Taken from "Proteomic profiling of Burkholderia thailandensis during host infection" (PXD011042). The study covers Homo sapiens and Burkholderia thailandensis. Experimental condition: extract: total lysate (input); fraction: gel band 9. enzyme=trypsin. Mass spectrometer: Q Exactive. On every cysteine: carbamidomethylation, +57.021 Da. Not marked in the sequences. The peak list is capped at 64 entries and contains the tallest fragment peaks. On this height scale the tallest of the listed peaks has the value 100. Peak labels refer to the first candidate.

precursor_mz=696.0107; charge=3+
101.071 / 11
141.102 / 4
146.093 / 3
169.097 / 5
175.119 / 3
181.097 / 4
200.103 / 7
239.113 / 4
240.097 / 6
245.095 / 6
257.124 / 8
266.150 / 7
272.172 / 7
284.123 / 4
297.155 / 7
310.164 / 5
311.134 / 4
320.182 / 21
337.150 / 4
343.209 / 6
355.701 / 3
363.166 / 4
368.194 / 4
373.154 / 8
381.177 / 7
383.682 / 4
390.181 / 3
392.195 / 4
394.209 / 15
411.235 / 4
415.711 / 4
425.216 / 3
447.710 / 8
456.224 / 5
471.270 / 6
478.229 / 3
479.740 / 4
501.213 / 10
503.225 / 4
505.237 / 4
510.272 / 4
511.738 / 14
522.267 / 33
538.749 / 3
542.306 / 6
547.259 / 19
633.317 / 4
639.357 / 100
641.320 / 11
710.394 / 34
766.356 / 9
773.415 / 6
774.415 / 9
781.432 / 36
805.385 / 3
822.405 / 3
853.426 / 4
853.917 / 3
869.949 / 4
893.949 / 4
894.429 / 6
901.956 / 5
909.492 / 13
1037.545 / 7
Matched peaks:
| m/z | ion |
|---|---|
| 175.12 | y_1+ |
| 272.17 | y_2+ |
| 343.21 | y_3+ |
| 471.27 | y_4+ |
| 542.31 | y_5+ |
| 639.36 | y_6+ |
| 320.18 | y_6++ |
| 710.39 | y_7+ |
| 355.70 | y_7++ |
| 781.43 | y_8+ |
| 909.49 | y_9+ |
| 1037.55 | y_10+ |
| 641.32 | y_12++ |
| 853.43 | y_16++ |
| 901.96 | y_17++ |
| 284.12 | b_3+ |
| 381.18 | b_4+ |
| 478.23 | b_5+ |
| 805.39 | b_8+ |
| 869.95 | y_17-CH4SO++ |
| 363.17 | b_4-H2O+ |
| 141.10 | internal PA-CO |
| 169.10 | internal PA |
| 200.10 | internal AQ |
| 245.10 | internal PM[Oxidation] |
| 257.12 | internal QQ |
| 266.15 | internal PPA |
| 297.16 | internal PAQ |
| 368.19 | internal QAAP |
| 373.15 | internal QPM[Oxidation] |
| 394.21 | internal PPAQ |
| 425.22 | internal PAQQ |
| 501.21 | internal QQPM[Oxidation] |
| 522.27 | internal PPAQQ |
| 101.07 | imm Q |
Possible identities:
* [Gln->pyro-Glu]-QATPPAQQPM[Oxidation]QQAAPAQAPR, very high
Modifications: cyclisation to pyroglutamate on the N-terminus and oxidation on M10
Theoretical neutral mass: 2085.0062 Da
Matched intensity: 73%
Backbone bonds with an ion: 14 of 19
Organism: Burkholderia thailandensis
Measured neutral mass: 2085.010 Da
Stretches of unproven order: Q1-T3, A6-Q8, P9-M10